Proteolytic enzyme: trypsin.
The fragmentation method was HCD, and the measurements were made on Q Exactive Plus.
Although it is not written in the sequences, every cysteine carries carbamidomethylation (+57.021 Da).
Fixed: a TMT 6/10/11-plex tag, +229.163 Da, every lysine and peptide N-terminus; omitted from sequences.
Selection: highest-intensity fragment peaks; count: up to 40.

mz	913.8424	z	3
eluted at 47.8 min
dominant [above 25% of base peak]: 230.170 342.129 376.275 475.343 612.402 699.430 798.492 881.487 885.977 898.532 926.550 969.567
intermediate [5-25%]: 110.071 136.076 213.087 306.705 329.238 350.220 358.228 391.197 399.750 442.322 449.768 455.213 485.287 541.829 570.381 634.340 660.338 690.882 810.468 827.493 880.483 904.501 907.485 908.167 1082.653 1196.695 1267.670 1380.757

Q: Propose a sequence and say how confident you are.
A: VIQEVQPDELYNLAAQSHVK
Chance of being right: 99%

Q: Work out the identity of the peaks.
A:
376.275 → y1
475.343 → y2
612.402 → y3
306.705 → y3^2+
350.220 → y4^2+
827.493 → y5
898.532 → y6
449.768 → y6^2+
969.567 → y7
485.287 → y7^2+
1082.653 → y8
541.829 → y8^2+
1196.695 → y9
907.485 → y14^2+
329.238 → b1
442.322 → b2
570.381 → b3
699.430 → b4
798.492 → b5
926.550 → b6
1267.670 → b9
1380.757 → b10
810.468 → y5-NH3
908.167 → precursor-NH3^3+
213.087 → internal-PD
342.129 → internal-PDE
391.197 → internal-LYN
455.213 → internal-PDEL
110.071 → imm(H)
136.076 → imm(Y)
230.170 → tag ion

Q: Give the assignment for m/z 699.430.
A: m/z 699.430 is identified as b4, representing the first 4 residues (VIQE), charge 1+.

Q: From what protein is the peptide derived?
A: GDP-mannose 4,6-dehydratase (gmd, A0ABX6NAJ8), residues 73 to 92.